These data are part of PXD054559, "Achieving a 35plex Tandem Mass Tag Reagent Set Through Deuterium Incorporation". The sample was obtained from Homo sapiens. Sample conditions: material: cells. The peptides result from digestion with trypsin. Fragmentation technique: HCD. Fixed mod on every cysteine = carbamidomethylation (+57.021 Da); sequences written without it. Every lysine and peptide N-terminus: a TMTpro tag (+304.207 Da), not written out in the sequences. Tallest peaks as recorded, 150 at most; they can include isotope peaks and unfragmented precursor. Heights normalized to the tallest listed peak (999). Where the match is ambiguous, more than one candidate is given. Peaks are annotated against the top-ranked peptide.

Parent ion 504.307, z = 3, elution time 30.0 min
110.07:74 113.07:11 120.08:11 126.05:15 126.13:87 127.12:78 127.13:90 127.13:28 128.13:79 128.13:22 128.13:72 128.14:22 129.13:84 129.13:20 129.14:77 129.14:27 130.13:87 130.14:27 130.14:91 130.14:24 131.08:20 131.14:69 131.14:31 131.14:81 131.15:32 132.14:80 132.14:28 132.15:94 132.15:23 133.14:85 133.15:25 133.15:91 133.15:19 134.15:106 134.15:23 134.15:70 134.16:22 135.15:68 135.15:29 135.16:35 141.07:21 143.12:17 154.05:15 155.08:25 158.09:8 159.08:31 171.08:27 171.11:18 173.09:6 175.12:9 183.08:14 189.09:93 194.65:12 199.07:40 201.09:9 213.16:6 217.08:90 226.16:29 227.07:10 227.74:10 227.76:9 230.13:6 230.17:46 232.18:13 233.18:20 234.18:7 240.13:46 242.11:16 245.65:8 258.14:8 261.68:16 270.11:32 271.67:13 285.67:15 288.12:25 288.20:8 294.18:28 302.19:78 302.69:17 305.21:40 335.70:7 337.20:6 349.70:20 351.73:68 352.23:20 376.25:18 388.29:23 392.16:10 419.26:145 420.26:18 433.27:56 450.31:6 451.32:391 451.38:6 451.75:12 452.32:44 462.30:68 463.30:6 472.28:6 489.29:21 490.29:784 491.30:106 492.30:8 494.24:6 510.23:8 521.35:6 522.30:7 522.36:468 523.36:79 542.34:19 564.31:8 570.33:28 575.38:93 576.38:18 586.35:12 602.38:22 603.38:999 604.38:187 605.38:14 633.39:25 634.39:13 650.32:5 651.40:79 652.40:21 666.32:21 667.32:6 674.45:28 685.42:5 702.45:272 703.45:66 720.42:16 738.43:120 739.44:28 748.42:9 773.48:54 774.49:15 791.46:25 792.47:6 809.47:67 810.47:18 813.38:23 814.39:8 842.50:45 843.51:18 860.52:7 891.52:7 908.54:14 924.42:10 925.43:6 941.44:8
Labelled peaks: {"126.13": "reporter ion", "127.12": "reporter ion", "127.13": "reporter ion", "127.13": "reporter ion", "128.13": "reporter ion", "128.13": "reporter ion", "128.13": "reporter ion", "128.14": "reporter ion", "129.13": "reporter ion", "129.13": "reporter ion", "129.14": "reporter ion", "129.14": "reporter ion", "130.13": "reporter ion", "130.14": "reporter ion", "130.14": "reporter ion", "130.14": "reporter ion", "131.08": "int. AS-CO", "131.14": "reporter ion", "131.14": "reporter ion", "131.14": "reporter ion", "131.15": "reporter ion", "132.14": "reporter ion", "132.14": "reporter ion", "132.15": "reporter ion", "132.15": "reporter ion", "133.14": "reporter ion", "133.15": "reporter ion", "133.15": "reporter ion", "133.15": "reporter ion", "134.15": "reporter ion", "134.15": "reporter ion", "134.15": "reporter ion", "134.16": "reporter ion", "135.15": "reporter ion", "135.15": "reporter ion", "135.16": "reporter ion", "141.07": "int. AS-H2O", "143.12": "int. VA-CO", "159.08": "int. AS", "171.11": "int. VA", "173.09": "int. EA-CO", "183.08": "int. EA-H2O", "189.09": "int. SE-CO", "199.07": "int. SE-H2O", "201.09": "int. EA", "213.16": "int. LV", "217.08": "int. SE", "226.16": "y1(2+)", "240.13": "int. VAS-H2O", "258.14": "int. VAS", "261.68": "y2(2+)", "270.11": "int. ASE-H2O", "288.12": "int. ASE", "305.21": "cleaved tag", "419.26": "b1", "420.26": "b1 M+1", "451.32": "y1", "452.32": "y1 M+1", "462.30": "a2", "463.30": "a2 M+1", "472.28": "b2-H2O", "490.29": "b2", "491.30": "b2 M+1", "492.30": "b2 M+2", "522.36": "y2", "523.36": "y2 M+1", "575.38": "a3", "576.38": "a3 M+1", "586.35": "b3-NH3", "603.38": "b3", "604.38": "b3 M+1", "605.38": "b3 M+2", "633.39": "y3-H2O", "634.39": "y3-H2O M+1", "651.40": "y3", "652.40": "y3 M+1", "674.45": "a4", "685.42": "b4-NH3", "702.45": "b4", "703.45": "b4 M+1", "720.42": "y4-H2O", "738.43": "y4", "739.44": "y4 M+1", "773.48": "b5", "774.49": "b5 M+1", "791.46": "y5-H2O", "792.47": "y5-H2O M+1", "809.47": "y5", "810.47": "y5 M+1", "842.50": "b6-H2O", "843.51": "b6-H2O M+1", "860.52": "b6", "908.54": "y6"}
Proposed peptide: NALVASEAK
Confidence in the match: 99%
Modifications: only the fixed ones; Molecular formula: C54[13C]14H117N13[15N]4O20; Theoretical neutral mass: 1509.9012 Da; Matched intensity: 87%; Backbone bonds with an ion: 8 of 8; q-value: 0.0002; Protein's organism: Homo sapiens; Neutral mass: 1509.899 Da; Stretches of unproven order: none